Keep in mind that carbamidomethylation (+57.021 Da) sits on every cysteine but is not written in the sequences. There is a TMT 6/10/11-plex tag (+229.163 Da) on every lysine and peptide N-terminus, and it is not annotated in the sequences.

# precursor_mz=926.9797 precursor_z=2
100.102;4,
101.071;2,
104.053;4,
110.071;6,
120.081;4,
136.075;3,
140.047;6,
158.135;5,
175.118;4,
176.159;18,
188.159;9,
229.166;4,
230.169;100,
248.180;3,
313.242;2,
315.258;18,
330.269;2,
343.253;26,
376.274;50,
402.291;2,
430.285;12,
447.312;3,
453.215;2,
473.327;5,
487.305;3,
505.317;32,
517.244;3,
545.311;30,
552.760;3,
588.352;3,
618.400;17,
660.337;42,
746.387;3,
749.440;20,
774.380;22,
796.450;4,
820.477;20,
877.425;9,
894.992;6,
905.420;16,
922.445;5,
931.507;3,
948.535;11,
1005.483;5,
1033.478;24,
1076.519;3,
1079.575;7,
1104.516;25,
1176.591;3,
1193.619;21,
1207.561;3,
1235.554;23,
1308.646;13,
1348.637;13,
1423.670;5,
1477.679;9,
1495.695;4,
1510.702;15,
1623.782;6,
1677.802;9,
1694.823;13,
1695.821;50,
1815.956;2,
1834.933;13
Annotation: 376.274 is y1; 505.317 is y2; 618.400 is y3; 749.440 is y4; 820.477 is y5; 948.535 is y6; 1079.575 is y7; 1193.619 is y8; 1308.646 is y9; 1423.670 is y10; 1510.702 is y11; 343.253 is b1; 430.285 is b2; 545.311 is b3; 660.337 is b4; 774.380 is b5; 905.420 is b6; 1033.478 is b7; 1104.516 is b8; 1235.554 is b9; 1348.637 is b10; 1477.679 is b11; 487.305 is y2-H2O; 931.507 is y6-NH3; 1176.591 is y8-NH3; 315.258 is a1; 402.291 is a2; 746.387 is a5; 877.425 is a6; 1005.483 is a7; 1076.519 is a8; 1207.561 is a9; 101.071 is imm Q; 104.053 is imm M; 230.169 is intact tag
Putative IDs:
1. LSDDNMQAMIEK (prob. 0.99)
Mods: only the fixed ones; Formula: C72[13C]8H135N17[15N]2O26S2; Theoretical neutral mass: 1851.9476 Da; Mass error: -1.5 ppm; Explained intensity: 75%; Backbone bonds with an ion: 11 of 11; Source protein: EF-hand domain-containing protein (NEMVEDRAFT_v1g160342, A7RM01); Order not fixed by the main ion series: none

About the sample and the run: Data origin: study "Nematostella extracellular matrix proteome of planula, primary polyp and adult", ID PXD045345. Organism of origin: Nematostella vectensis. The peptides come from proteins digested with trypsin. Acquired on Q Exactive.